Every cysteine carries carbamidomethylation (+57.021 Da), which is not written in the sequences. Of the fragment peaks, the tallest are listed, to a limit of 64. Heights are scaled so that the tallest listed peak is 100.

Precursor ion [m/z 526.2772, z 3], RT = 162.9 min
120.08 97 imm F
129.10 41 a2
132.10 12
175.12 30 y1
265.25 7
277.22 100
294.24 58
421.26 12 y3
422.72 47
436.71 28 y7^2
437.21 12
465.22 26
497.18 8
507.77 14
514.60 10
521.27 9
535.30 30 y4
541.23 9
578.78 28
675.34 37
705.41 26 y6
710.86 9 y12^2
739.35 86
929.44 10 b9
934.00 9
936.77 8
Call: GVQIPLPEGINFVR and a potassium ion in place of a proton (+37.956 Da), position not fixed by the fragments [highly likely, 90%]
Measured neutral mass: 1575.810 Da

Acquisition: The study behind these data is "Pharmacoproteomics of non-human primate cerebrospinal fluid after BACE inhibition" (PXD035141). Sample origin: Macaca mulatta. Recorded for this sample: material: cerebrospinal fluid. Proteolytic enzyme: trypsin. Instrument used: Q Exactive. Fragmentation used: HCD.